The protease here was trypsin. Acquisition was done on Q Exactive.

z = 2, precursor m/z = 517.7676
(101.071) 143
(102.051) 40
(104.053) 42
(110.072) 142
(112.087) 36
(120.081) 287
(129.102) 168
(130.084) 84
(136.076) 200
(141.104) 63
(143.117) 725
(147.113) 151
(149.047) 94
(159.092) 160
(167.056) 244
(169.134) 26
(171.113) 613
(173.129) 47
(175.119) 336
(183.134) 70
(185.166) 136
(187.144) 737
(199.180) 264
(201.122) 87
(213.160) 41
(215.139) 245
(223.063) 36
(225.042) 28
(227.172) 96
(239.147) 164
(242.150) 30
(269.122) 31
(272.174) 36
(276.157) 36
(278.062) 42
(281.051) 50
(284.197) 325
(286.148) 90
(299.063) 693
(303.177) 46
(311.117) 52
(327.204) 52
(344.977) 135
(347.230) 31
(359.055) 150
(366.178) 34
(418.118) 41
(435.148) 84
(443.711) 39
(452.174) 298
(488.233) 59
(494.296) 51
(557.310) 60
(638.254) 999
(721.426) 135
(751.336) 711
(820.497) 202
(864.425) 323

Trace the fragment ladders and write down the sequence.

Precursor (2+) at m/z 517.7676: neutral mass 1033.521 Da.

In the y series, reading runs from the C-terminus and begins at water plus a proton (19.018):
y1 175.119: +156.101 = R
y2 303.177: +128.058 = Q
y3 452.174: +148.997 = C(+45.99)
y4 638.254: +186.080 = W
y5 751.336: +113.082 = L/I
y6 864.425: +113.089 = L/I
Spacing between the final y ion and MH+: 170.10 = a gap that fits A + V, or G + L/I (order open)

The b series goes from the N-terminus, and its starting value is a proton (1.007):
b2 171.113: +170.106 = a gap that fits A + V, or G + L/I (order open)
b3 284.197: +113.084 = L/I

What the steps support is [170.106]LLWC(+45.99)QR; they leave the rest open. Any L could be I.

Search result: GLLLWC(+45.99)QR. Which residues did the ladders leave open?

170.106: GL, 170.106 by calculation
The whole peptide comes to 1033.520 Da, against 1033.521 measured.

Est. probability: 0.99
Peak assignments: 175.119 is y1; 303.177 is y2; 452.174 is y3; 638.254 is y4; 751.336 is y5; 864.425 is y6; 171.113 is b2; 284.197 is b3; 286.148 is y2-NH3; 435.148 is y3-NH3; 311.117 is y4-NH3 2+; 143.117 is a2; 278.062 is int(C(+45.99)Q); 101.071 is imm(Q); 112.087 is imm(R-NH3); 159.092 is imm(W)